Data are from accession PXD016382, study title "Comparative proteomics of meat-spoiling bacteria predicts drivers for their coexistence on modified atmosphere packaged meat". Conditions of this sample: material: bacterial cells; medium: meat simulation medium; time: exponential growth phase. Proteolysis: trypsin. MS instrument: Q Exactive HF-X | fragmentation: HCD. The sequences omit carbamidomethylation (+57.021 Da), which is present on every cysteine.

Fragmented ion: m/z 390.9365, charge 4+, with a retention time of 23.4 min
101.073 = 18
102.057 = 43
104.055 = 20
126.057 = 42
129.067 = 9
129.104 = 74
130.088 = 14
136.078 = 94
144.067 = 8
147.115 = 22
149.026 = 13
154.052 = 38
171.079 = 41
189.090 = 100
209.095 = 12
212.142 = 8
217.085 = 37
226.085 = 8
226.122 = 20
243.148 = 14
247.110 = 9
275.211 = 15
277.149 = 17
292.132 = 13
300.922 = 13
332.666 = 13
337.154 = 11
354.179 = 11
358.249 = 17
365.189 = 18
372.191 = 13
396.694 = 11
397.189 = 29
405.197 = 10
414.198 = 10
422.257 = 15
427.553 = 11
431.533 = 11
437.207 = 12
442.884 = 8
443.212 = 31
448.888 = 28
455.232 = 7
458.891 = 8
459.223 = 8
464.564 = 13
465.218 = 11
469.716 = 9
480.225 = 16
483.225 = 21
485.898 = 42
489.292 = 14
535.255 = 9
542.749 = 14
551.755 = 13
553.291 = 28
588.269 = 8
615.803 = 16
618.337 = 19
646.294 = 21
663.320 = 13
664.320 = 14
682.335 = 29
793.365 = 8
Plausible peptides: {"SENKEYQEMM[+15.9949]KK": "likely", "SENKEYQEM[+15.9949]MKK": "long shot"}
Protein's organism: Carnobacterium maltaromaticum | Observed mass: 1559.717 Da
Annotated peaks, taking the likeliest candidate: Imm-Q 101.073, Imm-E 102.057, Imm-M 104.055, y1-H2O 129.104, y1-NH3 130.088, Imm-Y 136.078, y1 147.115, a2 189.090, b2 217.085, int(NK) 243.148, y2 275.211, y4++ 277.149, int(YQ) 292.132, y5-H2O++ 332.666, int(ENK-H2O) 354.179, y3-CH4SO 358.249, int(ENK) 372.191, y6-H2O++ 396.694, y6-NH3++ 397.189, y10+++ 448.888, b4 459.223, y4-CH4SO 489.292, int(NKEY) 535.255, y8-H2O++ 542.749, y8++ 551.755, y4 553.291, b5 588.269, y9++ 615.803, y5-CH4SO 618.337, y5-H2O 664.320, y5 682.335, y6-NH3 793.365